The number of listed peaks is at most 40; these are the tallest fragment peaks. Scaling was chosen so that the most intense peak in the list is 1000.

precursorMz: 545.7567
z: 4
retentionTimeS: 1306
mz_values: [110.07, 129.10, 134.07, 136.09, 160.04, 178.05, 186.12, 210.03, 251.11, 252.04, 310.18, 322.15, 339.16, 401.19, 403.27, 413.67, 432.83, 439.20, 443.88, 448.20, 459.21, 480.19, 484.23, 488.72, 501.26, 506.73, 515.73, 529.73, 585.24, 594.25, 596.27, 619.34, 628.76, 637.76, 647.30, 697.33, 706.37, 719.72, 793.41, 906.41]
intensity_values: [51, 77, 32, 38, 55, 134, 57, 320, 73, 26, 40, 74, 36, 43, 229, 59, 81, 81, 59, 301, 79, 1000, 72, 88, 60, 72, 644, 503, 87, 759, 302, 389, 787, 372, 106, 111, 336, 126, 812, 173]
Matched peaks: immonium H at 110.07, y1-H2O at 129.10, GK internal at 186.12, b2 at 251.11, y6^2 at 310.18, b3 at 322.15, y4 at 403.27, b7-H2O^2 at 413.67, b4 at 459.21, b8^2 at 480.19, b9^2 at 529.73, b10-H2O^2 at 585.24, b10^2 at 594.25, b5 at 596.27, y6 at 619.34, b11-H2O^2 at 628.76, b11^2 at 637.76, b6 at 697.33, y7 at 706.37, y8 at 793.41
Proposed peptide: (+42.01)-AHAHHTM(+15.99)DVESLSSSEGKAK - 0.99
Modifications: acetylation on the N-terminus and oxidation on M7 | Elemental formula: C89H142N28O34S | Precursor mass error: +0.6 ppm | Share of listed intensity explained: 71% | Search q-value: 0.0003 | Source protein: GPR1/FUN34/yaaH family protein (CHLRE_17g702950v5, A0A2K3CP19) | Position in protein: 2-21 | Taxon: Chlamydomonas reinhardtii

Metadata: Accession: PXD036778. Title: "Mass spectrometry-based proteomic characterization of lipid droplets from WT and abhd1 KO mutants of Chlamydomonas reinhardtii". The sample under study is from Chlamydomonas reinhardtii. Recorded for this sample: material: isolated lipid droplets; treatment: nitrogen starvation; genotype: wild type. The protease used was trypsin. Spectra from Q Exactive HF.